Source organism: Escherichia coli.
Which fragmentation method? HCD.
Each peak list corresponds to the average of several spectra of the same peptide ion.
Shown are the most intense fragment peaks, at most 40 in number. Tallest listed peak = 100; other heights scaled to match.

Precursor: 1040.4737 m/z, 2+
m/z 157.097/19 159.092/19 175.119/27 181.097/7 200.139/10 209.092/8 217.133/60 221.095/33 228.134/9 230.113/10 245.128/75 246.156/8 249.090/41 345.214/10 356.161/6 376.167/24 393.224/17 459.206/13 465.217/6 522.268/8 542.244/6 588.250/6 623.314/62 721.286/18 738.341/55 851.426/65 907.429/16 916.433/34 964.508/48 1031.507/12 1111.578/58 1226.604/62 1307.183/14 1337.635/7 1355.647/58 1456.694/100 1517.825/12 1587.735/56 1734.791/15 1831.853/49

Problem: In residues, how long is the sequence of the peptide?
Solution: The peptide is 17 residues long.

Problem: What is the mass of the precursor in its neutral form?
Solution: First m/z − 1.00728, then × 2: 2078.933 Da.

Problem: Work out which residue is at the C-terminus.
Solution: Arginine (R)

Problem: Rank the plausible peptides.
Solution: M[+15.9949]TPFMTEDFLLDTEFAR (99%)

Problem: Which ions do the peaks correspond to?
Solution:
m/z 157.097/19 [n/a] 159.092/19 [n/a] 175.119/27 [y1] 181.097/7 [n/a] 200.139/10 [n/a] 209.092/8 [n/a] 217.133/60 [int PF-CO] 221.095/33 [a2] 228.134/9 [n/a] 230.113/10 [n/a] 245.128/75 [int PF] 246.156/8 [y2] 249.090/41 [b2] 345.214/10 [n/a] 356.161/6 [n/a] 376.167/24 [int PFM] 393.224/17 [y3] 459.206/13 [int LDTE] 465.217/6 [n/a] 522.268/8 [y4] 542.244/6 [n/a] 588.250/6 [n/a] 623.314/62 [y5] 721.286/18 [int PFMTED] 738.341/55 [y6] 851.426/65 [y7] 907.429/16 [y15-H2O(2+)] 916.433/34 [y15(2+)] 964.508/48 [y8] 1031.507/12 [n/a] 1111.578/58 [y9] 1226.604/62 [y10] 1307.183/14 [n/a] 1337.635/7 [y11-H2O] 1355.647/58 [y11] 1456.694/100 [y12] 1517.825/12 [n/a] 1587.735/56 [y13] 1734.791/15 [y14] 1831.853/49 [y15]

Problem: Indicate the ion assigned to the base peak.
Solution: m/z: 1456.694 | Ion: y12 | Description: the last 12 residues (TEDFLLDTEFAR), charge 1+

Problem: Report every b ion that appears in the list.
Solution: b2.